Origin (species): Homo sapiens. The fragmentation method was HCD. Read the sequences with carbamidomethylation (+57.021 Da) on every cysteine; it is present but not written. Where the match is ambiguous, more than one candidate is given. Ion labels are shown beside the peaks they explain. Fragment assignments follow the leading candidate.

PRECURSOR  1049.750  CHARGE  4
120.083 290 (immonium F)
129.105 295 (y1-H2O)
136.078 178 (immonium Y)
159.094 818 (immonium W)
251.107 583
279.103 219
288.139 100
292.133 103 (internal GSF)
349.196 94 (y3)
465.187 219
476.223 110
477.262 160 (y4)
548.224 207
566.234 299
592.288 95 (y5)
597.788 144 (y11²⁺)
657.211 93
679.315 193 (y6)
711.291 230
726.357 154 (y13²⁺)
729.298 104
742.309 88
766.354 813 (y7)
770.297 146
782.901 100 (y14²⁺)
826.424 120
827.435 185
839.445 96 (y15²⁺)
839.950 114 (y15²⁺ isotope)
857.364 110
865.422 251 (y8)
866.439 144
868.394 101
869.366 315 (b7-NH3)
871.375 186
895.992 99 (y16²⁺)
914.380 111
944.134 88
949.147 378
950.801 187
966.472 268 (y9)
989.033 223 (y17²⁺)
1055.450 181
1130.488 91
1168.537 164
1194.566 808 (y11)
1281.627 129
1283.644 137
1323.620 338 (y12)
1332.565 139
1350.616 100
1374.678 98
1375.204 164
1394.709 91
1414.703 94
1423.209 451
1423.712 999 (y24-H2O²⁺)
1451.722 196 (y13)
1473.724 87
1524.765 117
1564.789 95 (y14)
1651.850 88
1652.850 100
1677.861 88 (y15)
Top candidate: YWTYQGSFTTPPCEECIVWLLLKEPMTVSSDQMAK (strong, 90%)
Modified residues: only the fixed ones
Theoretical neutral mass: 4194.9451 Da
Backbone bonds with an ion: 14 of 34
Species: Homo sapiens
Order taken from the database: Y1-V18, P25-M26, M33-K35